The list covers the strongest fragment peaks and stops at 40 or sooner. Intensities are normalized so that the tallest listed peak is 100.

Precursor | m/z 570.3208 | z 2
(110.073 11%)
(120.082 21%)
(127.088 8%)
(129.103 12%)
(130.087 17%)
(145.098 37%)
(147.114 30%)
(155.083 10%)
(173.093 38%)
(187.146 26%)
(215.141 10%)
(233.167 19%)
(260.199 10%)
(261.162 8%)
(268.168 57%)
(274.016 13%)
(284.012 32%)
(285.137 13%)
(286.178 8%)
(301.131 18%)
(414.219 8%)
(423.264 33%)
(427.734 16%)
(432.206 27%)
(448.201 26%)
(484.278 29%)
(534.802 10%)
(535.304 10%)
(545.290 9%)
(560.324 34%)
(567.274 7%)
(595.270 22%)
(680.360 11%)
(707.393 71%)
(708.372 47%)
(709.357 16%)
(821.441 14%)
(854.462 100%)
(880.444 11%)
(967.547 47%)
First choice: ATLFFHYIK (99%)
Modifications: none
Calculated monoisotopic mass: 1138.6175 Da
Error: +8.4 ppm
Matched intensity: 84%
From protein: IQ motif and ubiquitin-like domain-containing protein (IQUB, Q8NA54)
Location: 565-573
Order not fixed by the main ion series: none
Peak assignments:
(110.073 11%) <imm. H>
(120.082 21%) <imm. F>
(127.088 8%) <none>
(129.103 12%) <y(1)-H2O>
(130.087 17%) <y(1)-NH3>
(145.098 37%) <a(2)>
(147.114 30%) <y(1)>
(155.083 10%) <b(2)-H2O>
(173.093 38%) <b(2)>
(187.146 26%) <int TL-CO>
(215.141 10%) <int TL>
(233.167 19%) <int LF-CO>
(260.199 10%) <y(2)>
(261.162 8%) <int LF>
(268.168 57%) <b(3)-H2O>
(274.016 13%) <none>
(284.012 32%) <none>
(285.137 13%) <int FH>
(286.178 8%) <b(3)>
(301.131 18%) <int HY>
(414.219 8%) <int HYI>
(423.264 33%) <y(3)>
(427.734 16%) <y(6)++>
(432.206 27%) <int FFH>
(448.201 26%) <int FHY>
(484.278 29%) <y(7)++>
(534.802 10%) <y(8)++>
(535.304 10%) <y(8)++ M+1>
(545.290 9%) <int LFFH>
(560.324 34%) <y(4)>
(567.274 7%) <none>
(595.270 22%) <int FFHY>
(680.360 11%) <none>
(707.393 71%) <y(5)>
(708.372 47%) <none>
(709.357 16%) <none>
(821.441 14%) <none>
(854.462 100%) <y(6)>
(880.444 11%) <b(7)>
(967.547 47%) <y(7)>

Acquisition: Sample: Homo sapiens. How were the ions fragmented? By HCD.